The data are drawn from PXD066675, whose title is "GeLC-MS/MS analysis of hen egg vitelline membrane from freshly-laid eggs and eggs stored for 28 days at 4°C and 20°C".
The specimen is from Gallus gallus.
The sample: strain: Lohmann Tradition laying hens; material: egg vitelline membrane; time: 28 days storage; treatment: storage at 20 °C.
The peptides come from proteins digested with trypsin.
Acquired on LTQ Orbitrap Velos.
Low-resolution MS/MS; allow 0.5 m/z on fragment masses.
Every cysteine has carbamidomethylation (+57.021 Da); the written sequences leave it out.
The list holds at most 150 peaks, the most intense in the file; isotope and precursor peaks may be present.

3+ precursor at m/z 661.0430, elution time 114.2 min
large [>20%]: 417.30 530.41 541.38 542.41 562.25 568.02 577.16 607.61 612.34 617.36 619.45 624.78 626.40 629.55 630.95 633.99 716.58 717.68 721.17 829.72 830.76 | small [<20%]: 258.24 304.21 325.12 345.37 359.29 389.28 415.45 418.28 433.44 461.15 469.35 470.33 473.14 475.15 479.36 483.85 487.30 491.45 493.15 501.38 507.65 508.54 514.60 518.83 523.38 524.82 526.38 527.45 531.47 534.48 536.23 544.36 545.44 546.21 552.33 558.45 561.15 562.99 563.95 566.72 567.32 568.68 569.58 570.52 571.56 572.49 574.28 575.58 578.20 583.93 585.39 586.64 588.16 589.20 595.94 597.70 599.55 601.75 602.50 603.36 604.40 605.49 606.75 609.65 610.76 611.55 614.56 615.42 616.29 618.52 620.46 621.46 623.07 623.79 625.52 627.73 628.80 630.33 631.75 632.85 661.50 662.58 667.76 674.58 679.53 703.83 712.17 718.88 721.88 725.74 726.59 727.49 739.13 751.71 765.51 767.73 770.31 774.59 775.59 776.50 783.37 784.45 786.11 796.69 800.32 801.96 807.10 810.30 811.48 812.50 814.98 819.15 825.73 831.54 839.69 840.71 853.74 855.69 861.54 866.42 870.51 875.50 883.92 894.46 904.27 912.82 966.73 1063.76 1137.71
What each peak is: y2 304.21, y3 417.30, y4 530.41, y5 629.55, y6 716.58, y7 829.72, y12^2 721.17, y14^2 819.15, b3 345.37, b5 541.38, b8^2 433.44, b9 966.73, b9^2 483.85, b10^2 577.16, b15^2 839.69, b16^2 904.27, b5-H2O 523.38, b6-NH3 621.46, y4 13C 531.47
Sequence: SKEPVPLNTWISVLLER
Chance of being right: 0.99
Lower-ranked matches: -
PTMs: none
Formula: C91H149N23O26
Theoretical neutral mass: 1980.1044 Da
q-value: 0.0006
Protein: Agrin (AGRN, P31696)
Location: 1729-1745
Stretches of unproven order: S1-E3, P4-V5, P6-N8